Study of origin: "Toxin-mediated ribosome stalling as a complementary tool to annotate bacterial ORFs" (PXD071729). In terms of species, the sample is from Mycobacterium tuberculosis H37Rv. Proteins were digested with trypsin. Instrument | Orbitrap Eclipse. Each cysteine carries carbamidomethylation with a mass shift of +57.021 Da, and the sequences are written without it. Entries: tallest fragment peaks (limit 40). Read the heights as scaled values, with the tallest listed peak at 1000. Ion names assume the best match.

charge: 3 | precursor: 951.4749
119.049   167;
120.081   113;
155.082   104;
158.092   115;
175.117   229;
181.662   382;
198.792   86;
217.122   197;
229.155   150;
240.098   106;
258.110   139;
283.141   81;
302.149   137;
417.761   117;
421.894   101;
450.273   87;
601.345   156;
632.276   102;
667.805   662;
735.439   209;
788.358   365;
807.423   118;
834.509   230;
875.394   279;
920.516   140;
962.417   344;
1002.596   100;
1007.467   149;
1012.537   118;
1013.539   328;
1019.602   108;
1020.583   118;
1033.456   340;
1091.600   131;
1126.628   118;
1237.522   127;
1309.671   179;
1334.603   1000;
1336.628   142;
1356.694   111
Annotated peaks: 175.117 (y1) | 788.358 (y7) | 875.394 (y8) | 962.417 (y9) | 1033.456 (y10) | 1237.522 (y12) | 1334.603 (y13) | 667.805 (y13^2+) | 283.141 (b3) | 807.423 (b9) | 920.516 (b10) | 1019.602 (b11) | 158.092 (a2) | 155.082 (int(PG)) | 240.098 (int(EQ-18)) | 258.110 (int(EQ)) | 302.149 (int(PGF)) | 450.273 (int(PPAAL)) | 120.081 (imm F)
Ranking:
  NAPPAALTALVEQLEPGFASSPQSGEDR - probable
Modified residues: none; Molecular formula: C123H194N34O44; Monoisotopic mass: 2851.3988 Da; Share of listed intensity explained: 58%; Bond coverage: 11 of 27; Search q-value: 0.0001; From protein: Glycerol-3-phosphate acyltransferase (plsB, P9WI61); Protein's organism: Mycobacterium tuberculosis; Residues whose order the peaks leave open: N1-P3, P4-A9, E12-E15, G17-F18, P22-D27